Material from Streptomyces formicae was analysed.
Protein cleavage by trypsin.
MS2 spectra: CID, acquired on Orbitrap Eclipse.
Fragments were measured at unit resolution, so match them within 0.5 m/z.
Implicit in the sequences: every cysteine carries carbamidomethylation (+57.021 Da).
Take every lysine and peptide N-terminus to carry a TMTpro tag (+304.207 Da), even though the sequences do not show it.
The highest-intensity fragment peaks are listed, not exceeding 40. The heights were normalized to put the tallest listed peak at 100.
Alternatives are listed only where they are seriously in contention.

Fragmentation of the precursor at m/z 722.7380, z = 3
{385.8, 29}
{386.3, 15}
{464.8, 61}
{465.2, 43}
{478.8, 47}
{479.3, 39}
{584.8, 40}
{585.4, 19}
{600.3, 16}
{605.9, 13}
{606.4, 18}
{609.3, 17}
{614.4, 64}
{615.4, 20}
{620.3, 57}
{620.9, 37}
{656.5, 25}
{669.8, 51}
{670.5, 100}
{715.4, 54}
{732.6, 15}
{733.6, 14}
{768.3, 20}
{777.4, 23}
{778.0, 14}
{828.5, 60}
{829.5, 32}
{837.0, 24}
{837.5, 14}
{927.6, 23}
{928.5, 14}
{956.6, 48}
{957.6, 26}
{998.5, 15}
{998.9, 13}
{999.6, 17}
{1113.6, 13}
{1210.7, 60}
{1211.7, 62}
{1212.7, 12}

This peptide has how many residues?
It contains 18 residues.

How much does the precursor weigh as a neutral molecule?
Neutral mass = 3 × (m/z − 1.00728) = 2165.192 Da.

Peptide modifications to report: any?
No modifications to list.

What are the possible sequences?
TLHGGWPDAVLTPGVSVR
Confidence: confident

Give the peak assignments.
614.4 is y(6), 715.4 is y(7), 828.5 is y(8), 927.6 is y(9), 464.8 is y(9)^2, 998.5 is y(10), 1113.6 is y(11), 1210.7 is y(12), 605.9 is y(12)^2, 656.5 is b(3), 385.8 is b(5)^2, 956.6 is b(6), 478.8 is b(6)^2, 584.8 is b(8)^2, 620.3 is b(9)^2, 669.8 is b(10)^2, 777.4 is b(12)^2, 615.4 is y(6) iso1, 829.5 is y(8) iso1, 928.5 is y(9) iso1, 957.6 is b(6) iso1